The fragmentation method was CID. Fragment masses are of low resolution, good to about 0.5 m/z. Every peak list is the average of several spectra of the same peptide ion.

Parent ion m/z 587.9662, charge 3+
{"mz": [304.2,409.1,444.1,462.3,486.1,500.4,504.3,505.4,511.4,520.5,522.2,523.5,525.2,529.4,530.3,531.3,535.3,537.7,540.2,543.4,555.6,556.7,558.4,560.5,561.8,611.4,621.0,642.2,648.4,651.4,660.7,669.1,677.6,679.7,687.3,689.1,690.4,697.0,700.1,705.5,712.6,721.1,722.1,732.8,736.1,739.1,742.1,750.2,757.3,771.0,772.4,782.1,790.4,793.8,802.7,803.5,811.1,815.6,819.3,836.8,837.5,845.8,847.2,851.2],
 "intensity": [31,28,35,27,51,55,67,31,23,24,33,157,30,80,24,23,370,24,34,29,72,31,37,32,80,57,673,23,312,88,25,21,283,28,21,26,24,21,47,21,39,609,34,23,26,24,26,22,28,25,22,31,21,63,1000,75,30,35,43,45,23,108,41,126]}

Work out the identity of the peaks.
802.7 y14++
621.0 y11++
721.1 y13++
535.3 y14+++
677.6 y12++
845.8 y15++
522.2 b5
757.3 y7
409.1 b4
462.3 y4

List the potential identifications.
ASYSILQLEASHPAM[Oxidation]K - 99%

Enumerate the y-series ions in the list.
y4, y7, y11, y12, y13, y14 and y15.

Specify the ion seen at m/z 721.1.
The peak at m/z 721.1 is y13++: the last 13 residues (SILQLEASHPAMK), charge 2+.

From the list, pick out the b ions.
b4 and b5.

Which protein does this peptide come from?
Uncharacterized protein C4F10.09c (SPAC4F10.09c, O36021), residues 249 to 264.